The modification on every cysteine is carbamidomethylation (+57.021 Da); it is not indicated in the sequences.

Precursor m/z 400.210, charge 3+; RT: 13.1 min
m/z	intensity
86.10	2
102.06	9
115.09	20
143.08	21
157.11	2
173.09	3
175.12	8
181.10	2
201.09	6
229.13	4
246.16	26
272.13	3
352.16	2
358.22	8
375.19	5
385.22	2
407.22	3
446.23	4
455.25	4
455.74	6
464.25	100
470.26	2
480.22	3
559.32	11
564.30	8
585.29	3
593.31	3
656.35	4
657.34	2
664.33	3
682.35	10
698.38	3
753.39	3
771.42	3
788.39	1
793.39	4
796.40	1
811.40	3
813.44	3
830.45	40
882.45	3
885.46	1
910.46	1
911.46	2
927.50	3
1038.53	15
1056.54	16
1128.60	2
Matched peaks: 464.25 -> y_8++; 830.45 -> y_7; 246.16 -> y_2; 143.08 -> b_2; 115.09 -> a_2; 1056.54 -> y_9; 1038.53 -> y_9-H2O; 559.32 -> y_5; 682.35 -> int PDRLAE; 358.22 -> y_6++; 564.30 -> y_10++; 175.12 -> y_1; 455.74 -> y_8-NH3++; 201.09 -> int AE; 375.19 -> y_3; 446.23 -> y_4; 455.25 -> y_8-H2O++; 229.13 -> y_2-NH3; 173.09 -> int AE-CO; 813.44 -> y_7-NH3; 753.39 -> b_7; 272.13 -> b_3; 698.38 -> y_6-NH3; 927.50 -> y_8; 407.22 -> y_7-NH3++; 385.22 -> int DRL; 157.11 -> y_1-H2O; 910.46 -> y_8-NH3
Putative peptide: AAEPDRLAEAR (99%)
Elemental formula: C49H83N17O18
Theoretical neutral mass: 1197.6102 Da
Backbone bonds with an ion: 10 of 10
From protein: Filensin (BFSP1, Q06002)
Neutral mass: 1197.608 Da

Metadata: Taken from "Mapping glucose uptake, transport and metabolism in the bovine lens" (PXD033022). Sample origin: Bos taurus. Digestion of the proteins employed trypsin. The spectra were recorded on TripleTOF 5600.